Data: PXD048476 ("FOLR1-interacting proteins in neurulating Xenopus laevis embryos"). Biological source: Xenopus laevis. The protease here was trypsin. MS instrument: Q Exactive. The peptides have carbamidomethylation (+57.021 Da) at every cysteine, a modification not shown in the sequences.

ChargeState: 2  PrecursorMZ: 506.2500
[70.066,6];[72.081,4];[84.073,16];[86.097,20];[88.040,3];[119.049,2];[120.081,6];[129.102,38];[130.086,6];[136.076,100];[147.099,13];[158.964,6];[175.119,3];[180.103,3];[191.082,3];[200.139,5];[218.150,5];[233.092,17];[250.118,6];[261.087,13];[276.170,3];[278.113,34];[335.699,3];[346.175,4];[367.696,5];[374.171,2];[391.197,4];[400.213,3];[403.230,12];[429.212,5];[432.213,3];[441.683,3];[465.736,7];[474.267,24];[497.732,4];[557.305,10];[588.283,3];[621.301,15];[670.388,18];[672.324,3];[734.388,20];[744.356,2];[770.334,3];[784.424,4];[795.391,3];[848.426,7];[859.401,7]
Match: YNLM[Oxidation]AGGAAK [0.99]
Modified residues: oxidation on M4
Chemical formula: C43H70N12O14S
Explained intensity: 72%
Bonds covered: 6 of 9
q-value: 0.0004
Observed mass: 1010.485 Da
Order not fixed by the main ion series: G6-A8, A9-K10
Interpreted peaks:
86.10 → imm L/I
129.10 → y1-18
130.09 → y1-17
136.08 → imm Y
200.14 → y2-18
218.15 → y2
250.12 → a2
261.09 → b2-17
278.11 → b2
335.70 → y8-64^2
367.70 → y8^2
374.17 → b3-17
391.20 → b3
403.23 → y5
474.27 → y6
497.73 → parent-17^2
557.31 → y7-64
621.30 → y7
670.39 → y8-64
734.39 → y8
848.43 → y9